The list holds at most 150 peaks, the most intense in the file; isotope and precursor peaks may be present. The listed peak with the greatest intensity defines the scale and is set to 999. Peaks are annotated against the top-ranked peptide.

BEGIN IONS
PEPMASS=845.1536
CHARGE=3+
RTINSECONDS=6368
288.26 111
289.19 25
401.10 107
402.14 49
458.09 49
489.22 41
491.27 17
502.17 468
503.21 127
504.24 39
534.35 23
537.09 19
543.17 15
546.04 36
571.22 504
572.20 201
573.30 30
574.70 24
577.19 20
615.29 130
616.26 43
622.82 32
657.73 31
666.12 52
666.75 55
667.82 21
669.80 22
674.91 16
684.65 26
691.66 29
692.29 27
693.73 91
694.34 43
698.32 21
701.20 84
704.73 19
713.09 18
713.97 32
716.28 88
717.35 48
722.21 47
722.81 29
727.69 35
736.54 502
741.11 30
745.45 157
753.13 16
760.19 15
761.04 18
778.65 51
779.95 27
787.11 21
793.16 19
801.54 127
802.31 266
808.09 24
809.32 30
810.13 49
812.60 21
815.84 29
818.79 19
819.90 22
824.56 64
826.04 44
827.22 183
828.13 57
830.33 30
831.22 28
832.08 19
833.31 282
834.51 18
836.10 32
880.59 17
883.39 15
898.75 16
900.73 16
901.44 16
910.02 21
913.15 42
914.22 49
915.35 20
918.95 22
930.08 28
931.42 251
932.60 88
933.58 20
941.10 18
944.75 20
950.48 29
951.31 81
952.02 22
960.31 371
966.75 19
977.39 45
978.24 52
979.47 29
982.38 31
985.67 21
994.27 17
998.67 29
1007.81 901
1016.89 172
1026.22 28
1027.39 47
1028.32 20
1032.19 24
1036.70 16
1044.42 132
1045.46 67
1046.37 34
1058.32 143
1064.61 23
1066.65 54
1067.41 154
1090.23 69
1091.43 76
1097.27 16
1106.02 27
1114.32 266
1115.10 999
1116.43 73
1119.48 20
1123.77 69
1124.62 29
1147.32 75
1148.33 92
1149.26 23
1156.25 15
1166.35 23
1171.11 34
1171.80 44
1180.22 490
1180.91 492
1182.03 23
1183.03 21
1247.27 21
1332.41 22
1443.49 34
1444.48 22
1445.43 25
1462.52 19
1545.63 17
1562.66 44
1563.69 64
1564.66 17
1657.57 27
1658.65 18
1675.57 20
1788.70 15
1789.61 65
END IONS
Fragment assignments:
* 288.26 = y2
* 401.10 = y3
* 502.17 = y4
* 615.29 = y5
* 716.28 = y6
* 931.42 = y8
* 1044.42 = y9
* 693.73 = y13^2
* 458.09 = b2
* 571.22 = b3
* 977.39 = b7
* 745.45 = b13^2
* 802.31 = b14^2
* 960.31 = b17^2
* 1016.89 = b18^2
* 1067.41 = b19^2
* 1180.22 = b21^2
* 698.32 = y6-18
* 736.54 = b13-18^2
* 1007.81 = b18-18^2
* 701.20 = b12-18^2 or b12-17^2
* 951.31 = b17-18^2 or b17-17^2
* 1115.10 = b20-18^2 or b20-17^2
* 503.21 = y4 isotope
* 572.20 = b3 isotope
* 616.26 = y5 isotope
* 717.35 = y6 isotope
* 932.60 = y8 isotope
* 1045.46 = y9 isotope
Hits: {"[TMT6plex]-VELPPPDLGPSSALSQTLTLLR": "99%"}
Molecular formula: C111[13C]4H194N27[15N]O35
Matched intensity: 57%
Bond coverage: 12 of 21
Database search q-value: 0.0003
Protein match: Conserved oligomeric Golgi complex subunit 6 (Cog6, Q8R3I3)
Residues: 429-450
Residues whose order the peaks leave open: V1-E2, P4-D7, L8-G9, P10-A13, S15-Q16

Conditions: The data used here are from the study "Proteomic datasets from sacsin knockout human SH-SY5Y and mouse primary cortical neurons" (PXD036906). The sample was sourced from Mus musculus. The protease used was trypsin. How were the ions fragmented? By CID. Fragments were measured at unit resolution, so match them within 0.5 m/z.